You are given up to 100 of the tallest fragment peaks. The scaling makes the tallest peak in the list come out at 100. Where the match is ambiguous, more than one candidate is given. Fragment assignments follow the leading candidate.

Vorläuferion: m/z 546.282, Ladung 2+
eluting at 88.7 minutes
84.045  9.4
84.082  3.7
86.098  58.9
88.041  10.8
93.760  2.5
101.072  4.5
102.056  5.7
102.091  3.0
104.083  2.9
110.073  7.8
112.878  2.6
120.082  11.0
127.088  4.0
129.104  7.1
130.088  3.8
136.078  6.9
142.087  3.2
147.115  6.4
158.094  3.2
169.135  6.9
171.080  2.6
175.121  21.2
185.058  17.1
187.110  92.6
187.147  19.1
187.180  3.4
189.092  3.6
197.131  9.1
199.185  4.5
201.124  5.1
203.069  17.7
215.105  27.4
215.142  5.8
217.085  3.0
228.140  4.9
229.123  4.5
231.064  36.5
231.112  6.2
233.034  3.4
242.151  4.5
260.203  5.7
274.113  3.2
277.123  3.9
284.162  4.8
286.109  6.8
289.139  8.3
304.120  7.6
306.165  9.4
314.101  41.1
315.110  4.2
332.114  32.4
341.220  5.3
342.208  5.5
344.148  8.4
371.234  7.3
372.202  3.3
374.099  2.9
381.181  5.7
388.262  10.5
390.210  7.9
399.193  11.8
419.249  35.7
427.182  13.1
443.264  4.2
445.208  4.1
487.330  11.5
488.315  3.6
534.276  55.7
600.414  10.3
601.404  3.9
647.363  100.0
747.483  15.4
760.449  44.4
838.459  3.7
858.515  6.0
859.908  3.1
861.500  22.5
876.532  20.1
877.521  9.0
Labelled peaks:
175.121,y1 +R
306.165,y2 +M
419.249,y3 +I
534.276,y4 +D
647.363,y5 +L
760.449,y6 +L
861.500,y7 +T
231.064,b2 +DD
332.114,b3 +T
158.094,y1-NH3
289.139,y2-NH3
314.101,b3-H2O
427.182,b4-H2O
88.041,a1
203.069,a2
304.120,a3
187.147,internal-TL-CO
197.131,internal-TL-H2O
201.124,internal-LD-CO
215.142,internal-TL
217.085,internal-DT
229.123,internal-LD
342.208,internal-LLD
86.098,Imm-L/I
Possible peptides:
#1 DDTLLDIMR, near certain
Modified residues: none | Elemental formula: C45H78N12O17S | Calculated monoisotopic mass: 1090.5329 Da | Share of listed intensity explained: 56% | Backbone bonds with an ion: 7 of 8 | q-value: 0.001 | Organism: Homo sapiens | Order not shown by the fragments: none

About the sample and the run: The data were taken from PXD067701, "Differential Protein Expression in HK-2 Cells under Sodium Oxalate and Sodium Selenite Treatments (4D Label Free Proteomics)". Organism: Homo sapiens. The sample: strain: HK-2; material: cells. Peptides were produced with trypsin as the protease. Note that the data were acquired on Q Exactive with HCD fragmentation.